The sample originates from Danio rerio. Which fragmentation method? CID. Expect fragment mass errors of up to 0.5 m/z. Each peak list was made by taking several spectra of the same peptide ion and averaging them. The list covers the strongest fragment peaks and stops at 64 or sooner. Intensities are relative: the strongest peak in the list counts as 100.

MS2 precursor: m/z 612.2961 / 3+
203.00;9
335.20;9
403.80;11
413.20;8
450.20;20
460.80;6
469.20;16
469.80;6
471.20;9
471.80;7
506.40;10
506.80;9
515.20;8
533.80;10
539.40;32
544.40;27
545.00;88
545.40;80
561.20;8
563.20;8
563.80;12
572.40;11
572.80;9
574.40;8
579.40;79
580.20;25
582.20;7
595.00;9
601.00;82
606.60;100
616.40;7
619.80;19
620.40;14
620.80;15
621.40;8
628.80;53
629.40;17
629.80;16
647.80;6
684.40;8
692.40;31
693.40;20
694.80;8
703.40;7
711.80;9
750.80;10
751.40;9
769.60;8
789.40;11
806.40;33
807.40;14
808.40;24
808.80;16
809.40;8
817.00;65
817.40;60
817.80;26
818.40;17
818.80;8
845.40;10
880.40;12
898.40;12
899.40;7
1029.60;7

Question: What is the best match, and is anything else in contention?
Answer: DSPLKVEEMNLEDSTK
Estimated probability: 99%

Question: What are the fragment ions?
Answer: b2 at 203.00, y3 at 335.20, y7^2+ at 403.80, b4 at 413.20, y4 at 450.20, b9-H2O^2+ at 506.40, b9^2+ at 515.20, y9^2+ at 533.80, y14^3+ at 545.00, y5-H2O at 561.20, b10-H2O^2+ at 563.20, b10^2+ at 572.40, y5 at 579.40, prec-H2O^3+ at 606.60, b11-H2O^2+ at 619.80, b11^2+ at 628.80, y11^2+ at 647.80, b12-H2O^2+ at 684.40, y6 at 692.40, y12^2+ at 711.80, b13^2+ at 750.80, b7 at 769.60, y7-NH3 at 789.40, y7 at 806.40, y7 iso1 at 807.40, y14^2+ at 817.00, b8 at 898.40, b8 iso1 at 899.40, b9 at 1029.60